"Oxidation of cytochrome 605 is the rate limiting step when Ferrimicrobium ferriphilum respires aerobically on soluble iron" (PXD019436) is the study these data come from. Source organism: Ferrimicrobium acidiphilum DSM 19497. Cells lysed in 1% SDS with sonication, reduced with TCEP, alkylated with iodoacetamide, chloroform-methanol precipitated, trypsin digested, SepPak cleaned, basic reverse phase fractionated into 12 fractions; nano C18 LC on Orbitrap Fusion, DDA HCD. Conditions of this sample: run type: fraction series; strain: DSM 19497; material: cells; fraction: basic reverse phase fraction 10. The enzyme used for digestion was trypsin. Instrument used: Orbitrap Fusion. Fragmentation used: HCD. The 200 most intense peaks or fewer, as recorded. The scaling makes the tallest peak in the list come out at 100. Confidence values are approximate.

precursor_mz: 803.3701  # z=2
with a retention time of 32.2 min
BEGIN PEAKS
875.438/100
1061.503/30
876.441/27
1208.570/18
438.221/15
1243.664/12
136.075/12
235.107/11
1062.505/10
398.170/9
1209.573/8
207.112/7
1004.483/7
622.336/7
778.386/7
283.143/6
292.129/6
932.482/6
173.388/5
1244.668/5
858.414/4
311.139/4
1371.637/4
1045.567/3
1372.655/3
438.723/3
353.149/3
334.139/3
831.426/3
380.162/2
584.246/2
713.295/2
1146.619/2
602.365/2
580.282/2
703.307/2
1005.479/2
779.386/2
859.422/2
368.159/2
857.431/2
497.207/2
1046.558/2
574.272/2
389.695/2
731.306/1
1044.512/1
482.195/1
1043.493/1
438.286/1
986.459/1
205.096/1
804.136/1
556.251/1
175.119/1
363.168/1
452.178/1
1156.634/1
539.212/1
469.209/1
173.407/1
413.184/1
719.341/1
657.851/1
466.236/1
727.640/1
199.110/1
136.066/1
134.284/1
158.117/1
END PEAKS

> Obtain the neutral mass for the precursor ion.
M = (m/z − 1.00728) × 2 = 1604.726 Da.

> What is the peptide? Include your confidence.
SFYFGEPPTNYQR (99%)

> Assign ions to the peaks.
136.075 [immonium Y]; 175.119 [y1]; 199.110 [int(PT)]; 205.096 [int(FG)]; 207.112 [a2]; 235.107 [b2]; 283.143 [int(FY-28)]; 311.139 [int(FY)]; 334.139 [int(FGE)]; 368.159 [int(YFG)]; 380.162 [b3-18]; 389.695 [y6^2+]; 398.170 [b3]; 438.221 [y7^2+]; 438.723 [y7^2+ isotope]; 466.236 [y3]; 497.207 [int(YFGE)]; 580.282 [y4]; 584.246 [b5-18]; 703.307 [a6]; 713.295 [b6-18]; 731.306 [b6]; 778.386 [y6]; 779.386 [y6 isotope]; 857.431 [y7-18]; 858.414 [y7-17]; 859.422 [y7-17 isotope]; 875.438 [y7]; 876.441 [y7 isotope]; 986.459 [y8-18]; 1004.483 [y8]; 1005.479 [y8 isotope]; 1043.493 [y9-18]; 1061.503 [y9]; 1062.505 [y9 isotope]; 1208.570 [y10]; 1209.573 [y10 isotope]; 1371.637 [y11]
Looks chimeric with: SFGAPTITNDGVSIAR [z=2] - 292.129 [b3]; 363.168 [b4]; 602.365 [y6]; 932.482 [y9]; 1045.567 [y10]; 1146.619 [y11]; 1243.664 [y12]